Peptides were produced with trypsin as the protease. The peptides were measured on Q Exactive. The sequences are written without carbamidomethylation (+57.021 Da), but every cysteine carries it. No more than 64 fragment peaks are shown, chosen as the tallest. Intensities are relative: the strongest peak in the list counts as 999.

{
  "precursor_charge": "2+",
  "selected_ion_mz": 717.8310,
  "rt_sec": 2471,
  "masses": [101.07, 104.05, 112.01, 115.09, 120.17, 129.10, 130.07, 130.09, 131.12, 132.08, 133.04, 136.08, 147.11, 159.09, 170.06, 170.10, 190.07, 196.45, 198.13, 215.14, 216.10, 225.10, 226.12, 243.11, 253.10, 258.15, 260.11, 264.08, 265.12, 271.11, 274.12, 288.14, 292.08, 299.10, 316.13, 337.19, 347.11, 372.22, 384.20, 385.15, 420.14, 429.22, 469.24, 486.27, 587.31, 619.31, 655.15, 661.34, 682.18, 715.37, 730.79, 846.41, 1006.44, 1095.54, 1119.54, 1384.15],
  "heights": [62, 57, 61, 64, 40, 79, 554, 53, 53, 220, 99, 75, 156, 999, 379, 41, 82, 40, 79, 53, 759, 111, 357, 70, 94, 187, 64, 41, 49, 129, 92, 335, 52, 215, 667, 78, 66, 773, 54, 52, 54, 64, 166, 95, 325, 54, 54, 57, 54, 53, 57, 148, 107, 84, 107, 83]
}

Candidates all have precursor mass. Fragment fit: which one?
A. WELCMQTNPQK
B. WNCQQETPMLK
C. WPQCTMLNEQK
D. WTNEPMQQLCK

A
The number of matched b and y ions is 10 for A, 1 for B, 1 for C and 2 for D.

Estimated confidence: almost certain
Annotated peaks: {"159.09": "W immonium", "372.22": "y(3)", "316.13": "b(2)", "226.12": "internal-PQ", "288.14": "a(2)", "587.31": "y(5)", "258.15": "y(2)-NH3", "469.24": "y(4)-NH3", "147.11": "y(1)", "846.41": "y(7)", "1006.44": "y(8)", "1119.54": "y(9)", "133.04": "C(cam) immonium", "486.27": "y(4)", "274.12": "internal-LC", "129.10": "y(1)-H2O", "260.11": "internal-MQ", "429.22": "b(3)", "101.07": "Q immonium", "104.05": "M immonium", "130.09": "y(1)-NH3", "715.37": "y(6)", "292.08": "internal-CM", "264.08": "internal-CM-CO"}